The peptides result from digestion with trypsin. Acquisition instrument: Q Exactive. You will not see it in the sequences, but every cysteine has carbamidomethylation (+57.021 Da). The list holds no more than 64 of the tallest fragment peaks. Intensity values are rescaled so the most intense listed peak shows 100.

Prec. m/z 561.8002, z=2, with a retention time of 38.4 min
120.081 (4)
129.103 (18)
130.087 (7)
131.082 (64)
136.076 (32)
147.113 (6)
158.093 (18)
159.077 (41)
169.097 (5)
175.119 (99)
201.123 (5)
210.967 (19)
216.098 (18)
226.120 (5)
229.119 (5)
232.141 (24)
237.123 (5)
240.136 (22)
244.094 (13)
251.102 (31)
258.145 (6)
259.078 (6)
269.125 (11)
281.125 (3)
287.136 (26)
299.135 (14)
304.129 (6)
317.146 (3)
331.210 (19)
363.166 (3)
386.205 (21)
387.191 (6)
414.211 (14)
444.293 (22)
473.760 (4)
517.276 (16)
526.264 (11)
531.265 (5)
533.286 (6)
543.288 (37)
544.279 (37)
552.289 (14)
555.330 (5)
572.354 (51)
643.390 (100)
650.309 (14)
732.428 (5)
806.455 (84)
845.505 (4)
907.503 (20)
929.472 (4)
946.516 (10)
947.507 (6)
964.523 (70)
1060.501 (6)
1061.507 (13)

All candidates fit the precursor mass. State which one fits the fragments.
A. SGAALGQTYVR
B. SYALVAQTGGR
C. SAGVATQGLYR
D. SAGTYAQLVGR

D - SAGTYAQLVGR. Ion types: b and y; matched: 4 for A, 3 for B, 6 for C and 12 for D.

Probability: 99%
Ions assigned: 131.082 is a2 | 136.076 is imm(Y) | 158.093 is y1-NH3 | 159.077 is b2 | 175.119 is y1 | 216.098 is b3 | 232.141 is y2 | 299.135 is b4-H2O | 317.146 is b4 | 331.210 is y3 | 363.166 is YAQ internal | 444.293 is y4 | 473.760 is y9-H2O^2+ | 555.330 is y5-NH3 | 572.354 is y5 | 643.390 is y6 | 806.455 is y7 | 907.503 is y8 | 946.516 is y9-H2O | 964.523 is y9